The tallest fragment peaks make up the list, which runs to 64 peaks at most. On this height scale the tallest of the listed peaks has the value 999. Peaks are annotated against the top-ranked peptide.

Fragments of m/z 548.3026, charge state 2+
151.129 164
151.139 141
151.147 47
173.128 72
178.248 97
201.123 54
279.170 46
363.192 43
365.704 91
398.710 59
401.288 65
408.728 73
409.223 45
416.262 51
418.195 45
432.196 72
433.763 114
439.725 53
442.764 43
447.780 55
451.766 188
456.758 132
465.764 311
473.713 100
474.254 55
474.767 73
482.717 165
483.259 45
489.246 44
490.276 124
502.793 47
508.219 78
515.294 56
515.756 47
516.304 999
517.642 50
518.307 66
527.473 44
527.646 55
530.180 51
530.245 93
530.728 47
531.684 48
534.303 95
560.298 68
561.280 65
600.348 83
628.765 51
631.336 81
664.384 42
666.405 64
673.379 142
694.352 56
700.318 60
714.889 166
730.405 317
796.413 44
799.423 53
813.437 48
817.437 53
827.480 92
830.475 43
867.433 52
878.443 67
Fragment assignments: y2 at 279.170, b6^2 at 365.704, b7^2 at 409.223, b8-H2O^2 at 456.758, b8^2 at 465.764, prec-CH4SO^2 at 516.304, b4 at 560.298, b5 at 631.336, b6-CH4SO at 666.405, b6 at 730.405, b7-H2O at 799.423, b7 at 817.437
Top hit: M(ox)RQKAVSLF (prob. 99%)
Molecular formula: C48H82N14O13S
Precursor mass error: -0.0 ppm
Cleavages seen: 5 of 8
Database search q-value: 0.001
Taxon: Homo sapiens
Precursor neutral mass: 1094.591 Da
Order taken from the database: M1-K4

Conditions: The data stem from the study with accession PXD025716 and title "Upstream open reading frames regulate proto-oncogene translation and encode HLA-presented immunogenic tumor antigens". Species sampled: Homo sapiens. Recorded for this sample: material: CD34-enriched hematopoietic progenitor cells from mobilized blood; clinical group: benign (no hematological malignancy); extract: HLA class I peptides (W6/32 immunoaffinity); method: nano-LC-MS/MS, Orbitrap Fusion Lumos, CID, positive. The analysis was done without digesting the sample with a protease. The data were collected using CID fragmentation.